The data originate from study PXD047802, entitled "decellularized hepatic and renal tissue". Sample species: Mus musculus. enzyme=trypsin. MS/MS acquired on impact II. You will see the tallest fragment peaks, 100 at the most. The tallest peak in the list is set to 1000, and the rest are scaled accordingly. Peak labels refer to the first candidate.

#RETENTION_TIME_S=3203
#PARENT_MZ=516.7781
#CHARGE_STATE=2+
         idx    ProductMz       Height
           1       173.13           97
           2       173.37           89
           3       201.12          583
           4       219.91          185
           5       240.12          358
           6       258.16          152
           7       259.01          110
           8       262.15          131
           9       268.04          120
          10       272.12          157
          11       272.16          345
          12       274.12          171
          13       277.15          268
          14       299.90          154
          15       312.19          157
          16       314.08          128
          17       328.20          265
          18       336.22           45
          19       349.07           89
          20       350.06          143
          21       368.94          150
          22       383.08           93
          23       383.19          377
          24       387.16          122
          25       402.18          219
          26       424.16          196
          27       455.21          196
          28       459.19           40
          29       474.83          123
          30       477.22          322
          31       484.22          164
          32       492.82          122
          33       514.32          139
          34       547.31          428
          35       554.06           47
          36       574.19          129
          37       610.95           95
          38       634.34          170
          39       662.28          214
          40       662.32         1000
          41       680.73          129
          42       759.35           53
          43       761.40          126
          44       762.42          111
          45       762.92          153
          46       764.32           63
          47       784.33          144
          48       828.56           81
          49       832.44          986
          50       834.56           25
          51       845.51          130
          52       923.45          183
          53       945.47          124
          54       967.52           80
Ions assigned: 262.15 y2 +SR, 547.31 y4 +WV, 662.32 y5 +D, 761.40 y6 +V, 832.44 y7 +A, 201.12 b2 +SL, 272.16 b3 +A, 173.13 a2
Best match: SLAVDWVSR (0.99)
Modified residues: none
Elemental formula: C46H73N13O14
Calculated monoisotopic mass: 1031.5400 Da
Error: +1.6 ppm
Share of listed intensity explained: 35%
Cleavages seen: 5 of 8
Species: Mus musculus
Cleavage: one end was not made by the enzyme
Order not shown by the fragments: S1-L2, W6-V7, S8-R9